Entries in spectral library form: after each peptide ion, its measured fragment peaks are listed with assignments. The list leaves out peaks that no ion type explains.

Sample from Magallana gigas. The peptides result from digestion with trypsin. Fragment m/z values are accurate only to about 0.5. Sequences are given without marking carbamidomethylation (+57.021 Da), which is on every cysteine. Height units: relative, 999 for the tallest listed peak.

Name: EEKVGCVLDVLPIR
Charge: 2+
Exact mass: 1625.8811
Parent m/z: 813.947
|peak_mz|Relative intensity|Ion|
|:---|:---|:---|
|288.19|48|y2|
|385.32|38|y3|
|387.32|140|b3|
|388.36|25|b3 iso1|
|486.37|24|b4|
|543.33|83|b5|
|621.04|234|y11^2|
|670.61|341|b12^2|
|805.74|144|prec-17^2|
|1084.60|37|y9|
|1222.70|37|y11-18|
|1223.70|37|y11-17|
|1240.70|999|y11|
|1241.71|622|y11 iso1|
|1339.77|94|b12|
|1340.79|53|b12 iso1|
Probability correct: 85%

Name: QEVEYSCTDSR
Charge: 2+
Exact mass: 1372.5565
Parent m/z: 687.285
|peak_mz|Relative intensity|Ion|
|:---|:---|:---|
|262.18|30|y2|
|329.18|41|a3|
|469.23|60|b4-17|
|470.31|17|b4-17 iso1|
|632.40|122|b5-17|
|633.48|43|b5-17 iso1|
|638.28|56|y5|
|678.30|999|prec-18^2|
|725.26|144|y6|
|726.34|32|y6 iso1|
|888.32|100|y7|
|889.33|44|y7 iso1|
|1017.29|51|y8|
|1018.39|19|y8 iso1|
|1094.35|22|b9-18|
|1116.29|41|y9|
|1117.29|17|y9 iso1|
Probability correct: 99%